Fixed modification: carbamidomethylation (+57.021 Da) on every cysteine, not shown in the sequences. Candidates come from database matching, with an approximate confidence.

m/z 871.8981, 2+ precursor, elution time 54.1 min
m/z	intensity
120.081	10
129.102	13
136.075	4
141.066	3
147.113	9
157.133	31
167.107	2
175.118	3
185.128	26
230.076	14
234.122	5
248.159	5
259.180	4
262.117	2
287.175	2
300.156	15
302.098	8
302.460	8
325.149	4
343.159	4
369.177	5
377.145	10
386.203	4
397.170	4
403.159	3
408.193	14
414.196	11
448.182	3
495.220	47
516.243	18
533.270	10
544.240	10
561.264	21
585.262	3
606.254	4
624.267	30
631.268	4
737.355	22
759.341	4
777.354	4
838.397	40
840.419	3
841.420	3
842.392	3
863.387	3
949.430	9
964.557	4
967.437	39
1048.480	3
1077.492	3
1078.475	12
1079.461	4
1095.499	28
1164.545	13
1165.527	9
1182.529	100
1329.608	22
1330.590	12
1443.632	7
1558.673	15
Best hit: ALDNFSQETLESCTK
Probability correct: 0.99
Modifications: only the fixed ones | Elemental formula: C72H115N19O29S | Monoisotopic mass: 1741.7829 Da | Error: -0.7 ppm | Bond coverage: 13 of 14 | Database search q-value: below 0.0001 | Source protein: Dynein beta chain, ciliary (A0A7M7H569) | Protein positions: 4083-4097 | Precursor neutral mass: 1741.782 Da
Annotation:
120.081: imm. F
129.102: y1-H2O
147.113: y1
157.133: a2
185.128: b2
230.076: int DN
234.122: int NF-CO
248.159: y2
262.117: int NF
300.156: b3
343.159: int LDN
377.145: int DNF
386.203: a4
397.170: b4-NH3
408.193: y3
414.196: b4
495.220: y4
533.270: a5
544.240: b5-NH3
561.264: b5
606.254: y5-H2O
624.267: y5
631.268: b6-NH3
737.355: y6
759.341: b7-NH3
838.397: y7
863.387: p-NH3^2
949.430: y8-H2O
967.437: y8
1077.492: y9-H2O
1078.475: y9-NH3
1095.499: y9
1182.529: y10
1329.608: y11
1443.632: y12
1558.673: y13

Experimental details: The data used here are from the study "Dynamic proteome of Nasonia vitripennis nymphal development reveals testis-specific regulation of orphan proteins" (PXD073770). Sample organism: Nasonia vitripennis. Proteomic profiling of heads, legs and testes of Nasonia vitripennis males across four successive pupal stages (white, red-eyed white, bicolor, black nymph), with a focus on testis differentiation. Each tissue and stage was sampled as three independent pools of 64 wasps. The protease here was trypsin. The measurements were made on Q Exactive HF.